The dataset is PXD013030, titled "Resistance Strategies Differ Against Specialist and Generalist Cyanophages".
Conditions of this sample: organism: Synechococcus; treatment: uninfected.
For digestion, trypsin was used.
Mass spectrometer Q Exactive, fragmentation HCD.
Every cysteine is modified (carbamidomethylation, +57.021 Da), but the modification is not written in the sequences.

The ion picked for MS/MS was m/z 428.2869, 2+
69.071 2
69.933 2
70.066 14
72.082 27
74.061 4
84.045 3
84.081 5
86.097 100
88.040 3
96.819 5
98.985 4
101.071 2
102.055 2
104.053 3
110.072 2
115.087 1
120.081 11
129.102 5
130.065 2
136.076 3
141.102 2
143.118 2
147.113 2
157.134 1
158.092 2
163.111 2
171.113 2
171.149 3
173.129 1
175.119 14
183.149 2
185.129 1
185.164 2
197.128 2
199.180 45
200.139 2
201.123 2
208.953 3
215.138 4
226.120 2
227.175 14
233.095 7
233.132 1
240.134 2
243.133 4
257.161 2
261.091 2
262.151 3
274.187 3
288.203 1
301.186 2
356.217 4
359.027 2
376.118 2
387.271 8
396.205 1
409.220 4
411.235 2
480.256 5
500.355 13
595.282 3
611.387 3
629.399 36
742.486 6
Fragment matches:
m/z 72.082: imm V
m/z 84.045: imm E-H2O
m/z 86.097: imm L/I
m/z 102.055: imm E
m/z 158.092: y1-NH3
m/z 175.119: y1
m/z 199.180: a2
m/z 215.138: internal-LE-CO
m/z 227.175: b2
m/z 243.133: internal-LE
m/z 257.161: y2-NH3
m/z 274.187: y2
m/z 356.217: b3
m/z 387.271: y3
m/z 500.355: y4
m/z 611.387: y5-H2O
m/z 629.399: y5
m/z 742.486: y6
First choice: LLELIVR
Match confidence: 0.99
PTMs: none; Molecular formula: C40H74N10O10; Calculated monoisotopic mass: 854.5589 Da; Backbone bonds with an ion: 6 of 6; Observed mass: 854.559 Da